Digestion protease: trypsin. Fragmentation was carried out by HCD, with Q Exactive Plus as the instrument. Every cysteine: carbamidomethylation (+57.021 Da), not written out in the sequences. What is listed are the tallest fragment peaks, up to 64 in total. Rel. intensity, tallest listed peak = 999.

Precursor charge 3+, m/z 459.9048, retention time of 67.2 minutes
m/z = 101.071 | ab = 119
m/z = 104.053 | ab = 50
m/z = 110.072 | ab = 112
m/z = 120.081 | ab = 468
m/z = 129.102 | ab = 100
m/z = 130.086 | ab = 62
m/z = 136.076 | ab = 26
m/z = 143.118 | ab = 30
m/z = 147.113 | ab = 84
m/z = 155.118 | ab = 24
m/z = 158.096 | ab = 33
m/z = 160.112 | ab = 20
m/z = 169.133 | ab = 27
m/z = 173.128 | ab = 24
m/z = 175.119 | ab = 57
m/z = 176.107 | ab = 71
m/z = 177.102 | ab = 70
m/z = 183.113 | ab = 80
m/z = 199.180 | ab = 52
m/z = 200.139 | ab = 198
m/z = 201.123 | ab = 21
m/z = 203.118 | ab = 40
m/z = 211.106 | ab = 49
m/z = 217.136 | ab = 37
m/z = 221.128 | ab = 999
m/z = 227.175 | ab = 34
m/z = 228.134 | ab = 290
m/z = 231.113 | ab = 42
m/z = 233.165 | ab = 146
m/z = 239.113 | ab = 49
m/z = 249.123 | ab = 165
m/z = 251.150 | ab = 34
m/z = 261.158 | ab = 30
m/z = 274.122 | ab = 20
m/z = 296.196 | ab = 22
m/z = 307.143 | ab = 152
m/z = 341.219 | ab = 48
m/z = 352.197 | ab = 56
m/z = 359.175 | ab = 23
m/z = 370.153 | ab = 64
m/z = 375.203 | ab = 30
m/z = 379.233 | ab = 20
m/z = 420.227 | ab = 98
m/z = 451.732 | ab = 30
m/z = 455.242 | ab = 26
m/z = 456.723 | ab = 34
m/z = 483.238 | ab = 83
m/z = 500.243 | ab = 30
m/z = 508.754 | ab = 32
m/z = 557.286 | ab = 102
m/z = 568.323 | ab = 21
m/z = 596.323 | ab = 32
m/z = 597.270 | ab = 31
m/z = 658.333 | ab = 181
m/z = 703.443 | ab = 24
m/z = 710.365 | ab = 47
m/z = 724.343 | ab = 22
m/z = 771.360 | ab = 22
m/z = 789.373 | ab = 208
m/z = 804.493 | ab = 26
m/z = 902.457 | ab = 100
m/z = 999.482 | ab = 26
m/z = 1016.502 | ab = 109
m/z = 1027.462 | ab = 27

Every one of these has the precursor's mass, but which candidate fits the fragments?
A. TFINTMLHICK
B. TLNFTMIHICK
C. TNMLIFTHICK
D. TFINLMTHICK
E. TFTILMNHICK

Answer: D

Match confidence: almost certain
Peak annotations:
147.113,y_1
307.143,y_2
420.227,y_3
557.286,y_4
658.333,y_5
789.373,y_6
902.457,y_7
451.732,y_7(2+)
1016.502,y_8
508.754,y_8(2+)
249.123,b_2
129.102,y_1-H2O
130.086,y_1-NH3
771.360,y_6-H2O
999.482,y_8-NH3
500.243,y_8-NH3(2+)
231.113,b_2-H2O
221.128,a_2
200.139,internal IN-CO
228.134,internal IN
233.165,internal FI-CO
239.113,internal TH
251.150,internal HI
261.158,internal FI
274.122,internal IC
341.219,internal INL
352.197,internal THI
359.175,internal NLM
370.153,internal MTH
375.203,internal FIN
483.238,internal LMTH
104.053,immonium M
110.072,immonium H
120.081,immonium F